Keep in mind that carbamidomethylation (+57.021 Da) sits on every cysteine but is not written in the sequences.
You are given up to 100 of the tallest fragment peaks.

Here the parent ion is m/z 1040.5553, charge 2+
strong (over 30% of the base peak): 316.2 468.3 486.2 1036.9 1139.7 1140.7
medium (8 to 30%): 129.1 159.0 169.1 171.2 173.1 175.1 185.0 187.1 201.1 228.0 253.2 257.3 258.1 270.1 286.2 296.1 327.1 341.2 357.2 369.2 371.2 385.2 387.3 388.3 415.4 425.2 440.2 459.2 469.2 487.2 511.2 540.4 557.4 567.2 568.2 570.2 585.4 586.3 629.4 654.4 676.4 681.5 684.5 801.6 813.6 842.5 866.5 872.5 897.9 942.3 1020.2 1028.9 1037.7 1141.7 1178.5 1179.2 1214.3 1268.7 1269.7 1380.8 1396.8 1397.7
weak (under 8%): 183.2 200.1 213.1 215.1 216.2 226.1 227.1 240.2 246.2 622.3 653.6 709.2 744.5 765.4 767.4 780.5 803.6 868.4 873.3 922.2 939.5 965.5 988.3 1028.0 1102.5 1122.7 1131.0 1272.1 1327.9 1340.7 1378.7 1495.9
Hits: {"TVDVAVVQEPAVAGDVAANVR": "secure, 99%"}
Molecular formula: C89H150N26O31; Theoretical neutral mass: 2079.0960 Da; Precursor error: +0.0 ppm; Share of listed intensity explained: 50%; Cleavages seen: 15 of 20; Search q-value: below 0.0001; Neutral mass: 2079.096 Da; Order not shown by the fragments: T1-V2, P10-V12, V16-A17, N19-V20
Peak assignments: 1139.7 = y(12), 1140.7 = y(12) isotope, 468.3 = b(5)-H2O, 486.2 = b(5), 316.2 = b(3), 629.4 = y(6), 175.1 = y(1), 1268.7 = y(13), 1269.7 = y(13) isotope, 415.4 = b(4), 872.5 = y(9), 585.4 = b(6), 387.3 = a(4), 201.1 = b(2), 487.2 = b(5) isotope, 801.6 = y(8), 1396.8 = y(14), 469.2 = b(5)-H2O isotope, 173.1 = a(2), 371.2 = y(3)-NH3, 459.2 = y(4), 388.3 = y(3), 557.4 = a(6), 586.3 = b(6) isotope, 570.2 = y(12) 2+, 684.5 = b(7), 1122.7 = y(12)-NH3, 744.5 = y(7), 873.3 = y(9) isotope, 1378.7 = y(14)-H2O, 1495.9 = y(15), 183.2 = b(2)-H2O

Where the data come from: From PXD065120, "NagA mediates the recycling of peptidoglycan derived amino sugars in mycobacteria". The material is from Mycolicibacterium smegmatis. The sample: material: whole cells; medium: Middlebrook 7H9; time: mid-exponential phase (OD600 0.8); genotype: wild type. Proteolysis was carried out with trypsin. Acquired on Orbitrap Fusion. Fragment masses are of low resolution, good to about 0.5 m/z.